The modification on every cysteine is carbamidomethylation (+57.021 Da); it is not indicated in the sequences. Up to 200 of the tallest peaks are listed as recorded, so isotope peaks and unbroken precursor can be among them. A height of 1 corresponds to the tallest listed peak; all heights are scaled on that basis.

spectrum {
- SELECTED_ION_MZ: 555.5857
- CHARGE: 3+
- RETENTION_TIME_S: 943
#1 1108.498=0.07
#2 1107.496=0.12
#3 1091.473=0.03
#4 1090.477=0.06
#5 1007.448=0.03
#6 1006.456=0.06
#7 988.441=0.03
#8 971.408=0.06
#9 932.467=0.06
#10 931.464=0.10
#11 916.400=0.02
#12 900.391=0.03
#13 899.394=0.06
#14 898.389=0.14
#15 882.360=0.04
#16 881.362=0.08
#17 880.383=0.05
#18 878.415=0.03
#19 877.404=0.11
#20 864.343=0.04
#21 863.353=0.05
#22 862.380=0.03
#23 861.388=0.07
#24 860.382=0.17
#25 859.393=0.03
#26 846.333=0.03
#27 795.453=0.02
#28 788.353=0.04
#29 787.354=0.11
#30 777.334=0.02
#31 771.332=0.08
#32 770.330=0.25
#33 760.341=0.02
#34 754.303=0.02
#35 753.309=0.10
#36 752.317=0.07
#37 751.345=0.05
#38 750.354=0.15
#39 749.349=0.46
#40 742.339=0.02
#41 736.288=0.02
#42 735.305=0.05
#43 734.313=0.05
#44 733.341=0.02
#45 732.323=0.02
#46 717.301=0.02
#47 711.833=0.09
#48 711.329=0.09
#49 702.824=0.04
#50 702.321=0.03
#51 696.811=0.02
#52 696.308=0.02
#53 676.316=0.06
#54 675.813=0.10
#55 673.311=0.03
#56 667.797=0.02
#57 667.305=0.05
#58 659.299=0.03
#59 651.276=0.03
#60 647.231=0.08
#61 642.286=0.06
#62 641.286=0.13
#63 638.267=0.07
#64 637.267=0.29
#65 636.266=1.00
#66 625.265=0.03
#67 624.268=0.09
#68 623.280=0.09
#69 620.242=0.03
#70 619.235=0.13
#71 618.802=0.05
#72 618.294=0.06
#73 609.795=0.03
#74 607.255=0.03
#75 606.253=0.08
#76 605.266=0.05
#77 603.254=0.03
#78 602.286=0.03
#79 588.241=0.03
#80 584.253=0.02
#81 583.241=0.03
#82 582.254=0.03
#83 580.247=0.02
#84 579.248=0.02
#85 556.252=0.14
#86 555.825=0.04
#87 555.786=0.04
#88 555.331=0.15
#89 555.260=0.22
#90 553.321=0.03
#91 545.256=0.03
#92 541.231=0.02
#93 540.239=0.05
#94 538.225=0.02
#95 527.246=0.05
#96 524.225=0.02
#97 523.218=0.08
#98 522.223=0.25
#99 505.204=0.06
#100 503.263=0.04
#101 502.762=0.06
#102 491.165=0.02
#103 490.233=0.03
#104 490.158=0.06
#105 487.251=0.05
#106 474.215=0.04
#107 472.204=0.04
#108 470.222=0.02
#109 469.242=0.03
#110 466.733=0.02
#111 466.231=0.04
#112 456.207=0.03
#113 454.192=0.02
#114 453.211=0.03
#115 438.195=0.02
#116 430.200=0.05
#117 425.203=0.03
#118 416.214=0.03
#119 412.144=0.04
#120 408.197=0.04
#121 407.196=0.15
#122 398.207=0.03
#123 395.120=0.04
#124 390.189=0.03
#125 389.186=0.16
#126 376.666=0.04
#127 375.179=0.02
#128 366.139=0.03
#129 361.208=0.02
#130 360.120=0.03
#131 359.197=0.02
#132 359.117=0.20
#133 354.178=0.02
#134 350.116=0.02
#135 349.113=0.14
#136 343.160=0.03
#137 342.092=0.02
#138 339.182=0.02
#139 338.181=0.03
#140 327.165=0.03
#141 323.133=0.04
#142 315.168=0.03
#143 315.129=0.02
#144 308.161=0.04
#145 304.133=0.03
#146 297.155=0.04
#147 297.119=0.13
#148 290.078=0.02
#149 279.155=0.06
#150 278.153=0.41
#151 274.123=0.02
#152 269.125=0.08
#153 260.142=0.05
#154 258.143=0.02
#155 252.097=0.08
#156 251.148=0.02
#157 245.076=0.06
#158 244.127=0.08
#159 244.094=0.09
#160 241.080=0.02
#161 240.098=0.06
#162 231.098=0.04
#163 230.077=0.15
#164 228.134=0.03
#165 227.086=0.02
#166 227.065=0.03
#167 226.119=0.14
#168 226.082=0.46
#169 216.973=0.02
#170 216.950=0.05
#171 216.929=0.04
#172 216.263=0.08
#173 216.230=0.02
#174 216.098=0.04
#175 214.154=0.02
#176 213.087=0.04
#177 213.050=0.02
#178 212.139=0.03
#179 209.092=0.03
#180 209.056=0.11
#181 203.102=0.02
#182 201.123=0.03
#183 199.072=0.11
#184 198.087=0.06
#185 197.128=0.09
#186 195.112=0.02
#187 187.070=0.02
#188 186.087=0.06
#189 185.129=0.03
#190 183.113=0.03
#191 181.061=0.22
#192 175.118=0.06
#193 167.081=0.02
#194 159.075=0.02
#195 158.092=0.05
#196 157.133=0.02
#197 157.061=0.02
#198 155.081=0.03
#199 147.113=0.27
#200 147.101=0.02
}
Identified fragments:
ion	m/z
y1	147.113
y2	278.153
y3	407.196
y4	522.223
y5	636.266
y6	749.349
y6 2+	375.179
y7	877.404
y8	1006.456
y9	1107.496
y10 2+	618.294
y11 2+	675.813
y12 2+	711.329
b2	244.094
b3	315.129
b6	659.299
b8	916.400
y2-H2O	260.142
y3-H2O	389.186
y5-NH3	619.235
y6-NH3	732.323
y7-H2O	859.393
y7-NH3	860.382
y7-H2O 2+	430.200
y8-H2O	988.441
y9-NH3	1090.477
y11-NH3 2+	667.305
y12-H2O 2+	702.321
y12-NH3 2+	702.824
b2-H2O	226.082
b2-NH3	227.065
b3-H2O	297.119
b4-H2O	412.144
b5-H2O	540.239
b5-NH3	541.231
b6-H2O	641.286
b7-H2O	770.330
b8-H2O	898.389
a2	216.098
NA-CO internal	158.092
AD-CO internal	159.075
NA internal	186.087
AD internal	187.070
TE-CO internal	203.102
TE-H2O internal	213.087
IN internal	228.134
ND internal	230.077
TE internal	231.098
DK internal	244.127
DE internal	245.076
ADK internal	315.168
IND internal	343.160
NDE internal	359.117
ADKT internal	416.214
INDE internal	472.204
KTEQ internal	487.251
NDEM internal	490.158
b2-H2O isotope	227.086
y2 isotope	279.155
NDE internal isotope	360.120
y3-H2O isotope	390.189
y3 isotope	408.197
NDEM internal isotope	491.165
y5-NH3 isotope	620.242
y5 isotope	637.267
y5 2nd isotope	638.267
b6-H2O isotope	642.286
y11 2+ isotope	676.316
y12 2+ isotope	711.833
y6 isotope	750.354
b7-H2O isotope	771.332
y7-NH3 isotope	861.388
y7 isotope	878.415
b8-H2O isotope	899.394
b8-H2O 2nd isotope	900.391
y9-NH3 isotope	1091.473
y9 isotope	1108.498
Candidates, best first: {"ENADKTEQINDEMK": "99%"}
PTMs: none
Molecular formula: C66H109N19O29S
Monoisotopic mass: 1663.7359 Da
Share of listed intensity explained: 58%
Cleavages seen: 12 of 13
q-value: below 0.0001
Protein match: Secretogranin-2 (SCG2, P20616)
Position in protein: 269-282
Observed mass: 1663.735 Da

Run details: Derived from Bos taurus. Recorded for this sample: material: anterior pituitary; treatment: high plane of nutrition; time: 21 weeks of age. Digested with trypsin. Fragmentation by HCD; spectra measured on Q Exactive HF.